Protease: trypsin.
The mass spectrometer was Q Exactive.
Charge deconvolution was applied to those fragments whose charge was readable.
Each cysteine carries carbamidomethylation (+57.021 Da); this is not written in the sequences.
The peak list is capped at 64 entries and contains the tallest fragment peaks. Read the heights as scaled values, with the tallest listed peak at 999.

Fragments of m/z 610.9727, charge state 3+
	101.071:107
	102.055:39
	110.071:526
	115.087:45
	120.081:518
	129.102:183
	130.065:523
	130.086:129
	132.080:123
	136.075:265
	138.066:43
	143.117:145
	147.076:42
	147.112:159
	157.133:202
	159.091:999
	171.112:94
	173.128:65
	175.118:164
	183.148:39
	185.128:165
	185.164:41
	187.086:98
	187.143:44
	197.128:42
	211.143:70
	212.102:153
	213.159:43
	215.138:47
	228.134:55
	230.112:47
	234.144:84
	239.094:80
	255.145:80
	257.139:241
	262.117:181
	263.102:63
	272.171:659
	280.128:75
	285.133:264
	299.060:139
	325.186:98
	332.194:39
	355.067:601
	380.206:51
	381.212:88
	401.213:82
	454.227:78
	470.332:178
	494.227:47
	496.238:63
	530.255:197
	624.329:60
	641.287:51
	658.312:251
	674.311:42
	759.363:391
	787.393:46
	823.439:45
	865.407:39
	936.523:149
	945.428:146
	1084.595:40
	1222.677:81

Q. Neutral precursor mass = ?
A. 1829.896 Da, which is the difference m/z − 1.00728 multiplied by 3.

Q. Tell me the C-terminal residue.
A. Arginine (R)

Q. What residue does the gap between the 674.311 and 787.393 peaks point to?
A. Spacing 113.082 -> leucine or isoleucine (L/I), residue mass 113.084.

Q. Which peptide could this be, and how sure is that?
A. YPNLEGIVWTQEEPR 0.99

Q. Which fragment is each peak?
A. y1 = 175.118 | y2 = 272.171 | y3 = 401.213 | y4 = 530.255 | y5 = 658.312 | y6 = 759.363 | b6 = 674.311 | b7 = 787.393 | y2-NH3 = 255.145 | y5-NH3 = 641.287 | internal PNL = 325.186 | internal PNLE = 454.227 | internal PNLEGI = 624.329 | imm Q = 101.071 | imm E = 102.055 | imm Y = 136.075 | imm W = 159.091

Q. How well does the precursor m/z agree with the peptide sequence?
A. The calculated m/z comes out at 610.9722, for an error of +0.8 ppm.